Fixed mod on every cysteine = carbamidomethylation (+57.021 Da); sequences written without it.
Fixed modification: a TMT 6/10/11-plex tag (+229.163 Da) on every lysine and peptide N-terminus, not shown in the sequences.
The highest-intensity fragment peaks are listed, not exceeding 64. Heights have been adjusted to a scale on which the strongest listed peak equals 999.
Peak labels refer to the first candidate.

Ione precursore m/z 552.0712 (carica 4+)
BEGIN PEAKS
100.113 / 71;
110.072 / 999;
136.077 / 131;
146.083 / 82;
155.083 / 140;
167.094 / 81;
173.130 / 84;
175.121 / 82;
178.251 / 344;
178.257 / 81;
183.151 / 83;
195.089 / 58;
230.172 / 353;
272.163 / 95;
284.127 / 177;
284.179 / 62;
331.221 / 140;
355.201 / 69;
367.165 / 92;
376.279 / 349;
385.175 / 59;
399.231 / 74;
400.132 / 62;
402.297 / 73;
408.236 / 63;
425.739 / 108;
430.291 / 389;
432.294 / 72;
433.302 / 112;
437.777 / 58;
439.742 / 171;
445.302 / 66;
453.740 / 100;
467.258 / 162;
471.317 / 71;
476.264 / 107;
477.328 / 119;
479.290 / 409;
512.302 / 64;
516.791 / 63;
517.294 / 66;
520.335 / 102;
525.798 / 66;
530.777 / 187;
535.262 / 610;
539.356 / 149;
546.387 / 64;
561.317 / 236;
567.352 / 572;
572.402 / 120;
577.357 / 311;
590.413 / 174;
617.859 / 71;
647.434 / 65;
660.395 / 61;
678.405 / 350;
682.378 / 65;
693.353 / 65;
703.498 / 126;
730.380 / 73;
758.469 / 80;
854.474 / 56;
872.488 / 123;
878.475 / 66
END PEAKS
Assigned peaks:
  376.279 y1
  433.302 y2
  520.335 y3
  577.357 y4
  678.405 y5
  408.236 y6++
  872.488 y7
  331.221 b1
  430.291 b2
  567.352 b3
  284.179 b3++
  425.739 b6++
  476.264 b7++
  525.798 b8++
  561.317 b9++
  617.859 b10++
  660.395 y5-H2O
  399.231 y6-H2O++
  854.474 y7-H2O
  467.258 b7-H2O++
  516.791 b8-H2O++
  402.297 a2
  539.356 a3
  155.083 internal PG
  167.094 internal GH-CO
  195.089 internal GH
  272.163 internal TVA
  284.127 internal PGE
  385.175 internal PGET
  110.072 imm H
  230.172 cleaved tag
  517.294 b8-H2O++ isotope
Hits:
* TVHPGETVALVGHTGSGK (99%)
Modified residues: only the fixed ones
Chemical formula: C91[13C]8H163N25[15N]2O29
Monoisotopic mass: 2204.2319 Da
Precursor mass error: +10.8 ppm
Intensity explained: 59%
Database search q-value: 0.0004
Neutral mass: 2204.256 Da
Termini: one end was not made by the enzyme
Residues whose order the peaks leave open: P4-E6

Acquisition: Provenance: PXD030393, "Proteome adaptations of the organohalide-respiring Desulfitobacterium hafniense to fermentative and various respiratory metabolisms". The sample material stems from Desulfitobacterium hafniense DCB-2. Sample details: strain: DCB-2; material: cells; extract: OFF-Gel peptide fraction; fraction: 09. Peptides were produced with trypsin as the protease. For these measurements the instrument was Orbitrap Fusion Lumos and fragmentation was done by HCD.